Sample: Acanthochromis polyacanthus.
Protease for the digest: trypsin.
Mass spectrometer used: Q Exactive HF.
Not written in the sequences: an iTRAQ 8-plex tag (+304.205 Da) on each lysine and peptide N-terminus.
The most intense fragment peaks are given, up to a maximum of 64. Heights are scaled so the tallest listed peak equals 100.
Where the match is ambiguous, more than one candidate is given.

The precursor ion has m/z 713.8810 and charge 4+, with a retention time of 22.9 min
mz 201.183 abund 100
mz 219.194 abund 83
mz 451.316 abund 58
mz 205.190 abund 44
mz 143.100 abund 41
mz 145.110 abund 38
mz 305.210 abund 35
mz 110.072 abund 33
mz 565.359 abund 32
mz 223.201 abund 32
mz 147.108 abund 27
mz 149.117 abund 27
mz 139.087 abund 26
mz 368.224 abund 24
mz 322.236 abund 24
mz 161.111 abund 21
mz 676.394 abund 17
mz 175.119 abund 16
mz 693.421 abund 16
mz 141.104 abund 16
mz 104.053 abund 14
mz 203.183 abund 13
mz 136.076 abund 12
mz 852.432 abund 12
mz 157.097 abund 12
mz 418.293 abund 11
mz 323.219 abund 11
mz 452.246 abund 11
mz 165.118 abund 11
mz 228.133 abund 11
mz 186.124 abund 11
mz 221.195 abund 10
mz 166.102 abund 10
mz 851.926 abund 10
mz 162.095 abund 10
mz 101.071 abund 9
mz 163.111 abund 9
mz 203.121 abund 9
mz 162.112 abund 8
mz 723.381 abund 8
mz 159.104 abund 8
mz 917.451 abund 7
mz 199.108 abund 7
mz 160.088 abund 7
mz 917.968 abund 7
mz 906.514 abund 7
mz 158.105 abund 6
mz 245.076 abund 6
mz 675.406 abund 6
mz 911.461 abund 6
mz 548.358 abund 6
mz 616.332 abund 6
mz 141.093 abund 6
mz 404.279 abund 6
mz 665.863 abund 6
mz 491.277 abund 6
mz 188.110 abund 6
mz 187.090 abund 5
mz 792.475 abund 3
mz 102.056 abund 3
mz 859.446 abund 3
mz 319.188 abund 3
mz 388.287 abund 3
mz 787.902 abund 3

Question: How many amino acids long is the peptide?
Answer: It has 16 residues.

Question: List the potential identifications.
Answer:
1. M[+15.9949]SMKEVDEQMLNVQNK | 0.95

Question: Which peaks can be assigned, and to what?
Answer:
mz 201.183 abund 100 unknown
mz 219.194 abund 83 unknown
mz 451.316 abund 58 y1
mz 205.190 abund 44 unknown
mz 143.100 abund 41 unknown
mz 145.110 abund 38 unknown
mz 305.210 abund 35 cleaved tag
mz 110.072 abund 33 unknown
mz 565.359 abund 32 y2
mz 223.201 abund 32 unknown
mz 147.108 abund 27 unknown
mz 149.117 abund 27 unknown
mz 139.087 abund 26 unknown
mz 368.224 abund 24 unknown
mz 322.236 abund 24 unknown
mz 161.111 abund 21 unknown
mz 676.394 abund 17 y3-NH3
mz 175.119 abund 16 unknown
mz 693.421 abund 16 y3
mz 141.104 abund 16 unknown
mz 104.053 abund 14 imm(M)
mz 203.183 abund 13 unknown
mz 136.076 abund 12 unknown
mz 852.432 abund 12 b9^2 13C
mz 157.097 abund 12 unknown
mz 418.293 abund 11 unknown
mz 323.219 abund 11 unknown
mz 452.246 abund 11 b1
mz 165.118 abund 11 unknown
mz 228.133 abund 11 unknown
mz 186.124 abund 11 unknown
mz 221.195 abund 10 unknown
mz 166.102 abund 10 unknown
mz 851.926 abund 10 b9^2
mz 162.095 abund 10 unknown
mz 101.071 abund 9 imm(Q)
mz 163.111 abund 9 unknown
mz 203.121 abund 9 unknown
mz 162.112 abund 8 unknown
mz 723.381 abund 8 b7^2
mz 159.104 abund 8 unknown
mz 917.451 abund 7 b10^2
mz 199.108 abund 7 unknown
mz 160.088 abund 7 unknown
mz 917.968 abund 7 unknown
mz 906.514 abund 7 y5
mz 158.105 abund 6 unknown
mz 245.076 abund 6 unknown
mz 675.406 abund 6 y3-H2O
mz 911.461 abund 6 unknown
mz 548.358 abund 6 unknown
mz 616.332 abund 6 b5^2
mz 141.093 abund 6 unknown
mz 404.279 abund 6 unknown
mz 665.863 abund 6 b6^2
mz 491.277 abund 6 unknown
mz 188.110 abund 6 unknown
mz 187.090 abund 5 unknown
mz 792.475 abund 3 y4
mz 102.056 abund 3 imm(E)
mz 859.446 abund 3 unknown
mz 319.188 abund 3 unknown
mz 388.287 abund 3 unknown
mz 787.902 abund 3 b8^2

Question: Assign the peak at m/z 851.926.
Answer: Ion b9^2 is the peak at m/z 851.926: the first 9 residues (MSMKEVDEQ), charge 2+.

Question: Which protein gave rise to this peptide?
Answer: Tubulin beta chain (A0A3Q1GG69), residues 321 to 336; the same sequence is also encoded elsewhere (other genes: 4).